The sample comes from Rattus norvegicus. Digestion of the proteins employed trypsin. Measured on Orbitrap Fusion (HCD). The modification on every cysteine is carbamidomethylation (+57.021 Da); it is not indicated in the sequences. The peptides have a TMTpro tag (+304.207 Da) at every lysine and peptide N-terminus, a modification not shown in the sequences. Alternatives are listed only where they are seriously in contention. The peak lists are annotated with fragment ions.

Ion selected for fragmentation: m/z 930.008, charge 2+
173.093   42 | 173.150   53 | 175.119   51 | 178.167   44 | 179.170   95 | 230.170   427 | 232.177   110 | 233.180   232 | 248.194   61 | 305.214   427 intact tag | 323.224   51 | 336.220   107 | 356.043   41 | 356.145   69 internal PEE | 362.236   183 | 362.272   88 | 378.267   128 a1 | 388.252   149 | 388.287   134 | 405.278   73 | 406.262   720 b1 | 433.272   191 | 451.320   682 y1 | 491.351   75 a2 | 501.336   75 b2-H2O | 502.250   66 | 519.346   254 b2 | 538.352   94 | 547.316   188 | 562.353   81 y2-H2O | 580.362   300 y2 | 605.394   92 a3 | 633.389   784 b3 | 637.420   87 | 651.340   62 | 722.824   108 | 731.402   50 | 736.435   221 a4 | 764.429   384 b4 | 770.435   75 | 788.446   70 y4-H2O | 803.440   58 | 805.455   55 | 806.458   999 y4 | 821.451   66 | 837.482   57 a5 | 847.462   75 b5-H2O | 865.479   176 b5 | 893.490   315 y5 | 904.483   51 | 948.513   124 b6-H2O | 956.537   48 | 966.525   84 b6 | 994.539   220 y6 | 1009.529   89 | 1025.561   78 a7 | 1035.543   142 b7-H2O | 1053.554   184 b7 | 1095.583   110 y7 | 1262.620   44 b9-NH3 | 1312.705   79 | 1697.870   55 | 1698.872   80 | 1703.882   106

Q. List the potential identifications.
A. TLNMTTSPEEK
Match confidence: 99%
Next best: none close

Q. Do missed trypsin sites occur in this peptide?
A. Count: 0.

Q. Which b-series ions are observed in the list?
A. b1, b2, b3, b4, b5, b6 and b7.